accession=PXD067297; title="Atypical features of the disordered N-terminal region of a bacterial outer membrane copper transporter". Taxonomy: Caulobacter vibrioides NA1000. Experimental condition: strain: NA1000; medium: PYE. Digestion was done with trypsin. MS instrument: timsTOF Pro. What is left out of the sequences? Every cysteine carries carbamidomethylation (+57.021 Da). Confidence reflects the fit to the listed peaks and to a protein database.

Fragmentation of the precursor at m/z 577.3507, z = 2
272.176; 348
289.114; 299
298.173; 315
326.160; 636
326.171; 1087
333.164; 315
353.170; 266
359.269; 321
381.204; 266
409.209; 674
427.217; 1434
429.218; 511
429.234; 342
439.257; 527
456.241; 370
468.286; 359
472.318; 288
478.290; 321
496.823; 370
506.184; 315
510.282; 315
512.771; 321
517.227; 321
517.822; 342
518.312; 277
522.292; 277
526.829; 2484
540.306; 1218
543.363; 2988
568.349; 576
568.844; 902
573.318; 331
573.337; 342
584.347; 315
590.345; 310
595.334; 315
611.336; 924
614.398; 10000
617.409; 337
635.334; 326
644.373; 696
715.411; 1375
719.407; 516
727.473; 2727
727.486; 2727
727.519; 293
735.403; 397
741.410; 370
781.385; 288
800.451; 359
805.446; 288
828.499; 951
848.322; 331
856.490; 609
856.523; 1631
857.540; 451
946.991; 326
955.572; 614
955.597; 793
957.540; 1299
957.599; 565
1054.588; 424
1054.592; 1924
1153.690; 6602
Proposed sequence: TPVEIAAALIR
Match probability: 99%
Calculated monoisotopic mass: 1152.6867 Da
Precursor mass error: +0.2 ppm
Bonds covered: 7 of 10
Source protein: DEAD-box RNA helicase-like protein (CCNA_01546, A0A0H3C896)
Residues: 411-421
Taxon: Caulobacter vibrioides
Measured neutral mass: 1152.687 Da
Assigned peaks:
272.176; 348 (?)
289.114; 299 (?)
298.173; 315 (b3)
326.160; 636 (?)
326.171; 1087 (int PVE)
333.164; 315 (?)
353.170; 266 (?)
359.269; 321 (?)
381.204; 266 (?)
409.209; 674 (b4-H2O)
427.217; 1434 (b4)
429.218; 511 (?)
429.234; 342 (?)
439.257; 527 (int PVEI)
456.241; 370 (?)
468.286; 359 (?)
472.318; 288 (y4)
478.290; 321 (?)
496.823; 370 (?)
506.184; 315 (?)
510.282; 315 (?)
512.771; 321 (?)
517.227; 321 (?)
517.822; 342 (y10-H2O^2+)
518.312; 277 (y10-NH3^2+)
522.292; 277 (b5-H2O)
526.829; 2484 (y10^2+)
540.306; 1218 (b5)
543.363; 2988 (y5)
568.349; 576 (parent-H2O^2+)
568.844; 902 (parent-NH3^2+)
573.318; 331 (?)
573.337; 342 (?)
584.347; 315 (?)
590.345; 310 (?)
595.334; 315 (?)
611.336; 924 (b6)
614.398; 10000 (y6)
617.409; 337 (?)
635.334; 326 (?)
644.373; 696 (?)
715.411; 1375 (?)
719.407; 516 (?)
727.473; 2727 (?)
727.486; 2727 (y7)
727.519; 293 (?)
735.403; 397 (b8-H2O)
741.410; 370 (?)
781.385; 288 (?)
800.451; 359 (?)
805.446; 288 (?)
828.499; 951 (?)
848.322; 331 (?)
856.490; 609 (?)
856.523; 1631 (y8)
857.540; 451 (?)
946.991; 326 (?)
955.572; 614 (?)
955.597; 793 (y9)
957.540; 1299 (?)
957.599; 565 (?)
1054.588; 424 (?)
1054.592; 1924 (?)
1153.690; 6602 (parent)